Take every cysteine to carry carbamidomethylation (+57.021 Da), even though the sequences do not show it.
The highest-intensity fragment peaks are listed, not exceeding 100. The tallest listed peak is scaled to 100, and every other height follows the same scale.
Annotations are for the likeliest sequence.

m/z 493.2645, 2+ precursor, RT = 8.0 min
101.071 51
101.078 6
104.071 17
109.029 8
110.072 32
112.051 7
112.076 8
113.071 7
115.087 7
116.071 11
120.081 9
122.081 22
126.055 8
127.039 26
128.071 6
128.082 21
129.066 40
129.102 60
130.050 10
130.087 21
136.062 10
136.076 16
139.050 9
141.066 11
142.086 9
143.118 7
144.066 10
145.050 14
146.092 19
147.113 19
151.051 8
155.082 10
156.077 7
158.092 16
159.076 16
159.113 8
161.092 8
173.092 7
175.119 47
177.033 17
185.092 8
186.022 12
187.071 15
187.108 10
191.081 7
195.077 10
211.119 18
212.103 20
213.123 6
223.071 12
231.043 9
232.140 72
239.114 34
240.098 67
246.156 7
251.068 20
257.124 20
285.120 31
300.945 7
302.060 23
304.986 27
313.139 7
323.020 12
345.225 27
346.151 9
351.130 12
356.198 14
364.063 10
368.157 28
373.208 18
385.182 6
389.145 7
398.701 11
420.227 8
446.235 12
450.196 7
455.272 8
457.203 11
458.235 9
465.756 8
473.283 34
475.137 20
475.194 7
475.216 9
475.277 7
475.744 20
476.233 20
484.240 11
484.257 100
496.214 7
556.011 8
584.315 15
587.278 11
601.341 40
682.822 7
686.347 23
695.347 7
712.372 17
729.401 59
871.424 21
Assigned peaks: 175.12 = y1 | 232.14 = y2 | 345.23 = y3 | 473.28 = y4 | 601.34 = y5 | 729.40 = y6 | 257.12 = b2 | 385.18 = b3 | 158.09 = y1-17 | 455.27 = y4-18 | 584.32 = y5-17 | 712.37 = y6-17 | 239.11 = b2-18 | 240.10 = b2-17 | 368.16 = b3-17 | 496.21 = b4-17 | 101.07 = a1 | 484.26 = p-18^2+
Best match: QQQQQLGR (prob. 0.99)
Modified residues: none
Molecular formula: C39H68N16O14
Error: +4.4 ppm
Share of listed intensity explained: 37%
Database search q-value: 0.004
Termini: one end was not made by the enzyme
Stretches of unproven order: none

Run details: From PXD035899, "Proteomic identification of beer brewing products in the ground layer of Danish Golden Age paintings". Palaeoproteomic analysis of the ground layer of canvas paintings from the Danish Golden Age, to identify the protein-based materials used. Samples from ten paintings were digested and measured by LC-MS/MS alongside laboratory blanks, and the data were also processed with a metabolomics workflow. Sample conditions: material: painting ground layer (canvas). Proteolytic enzyme: trypsin. Instrument and fragmentation method: Q Exactive HF, HCD.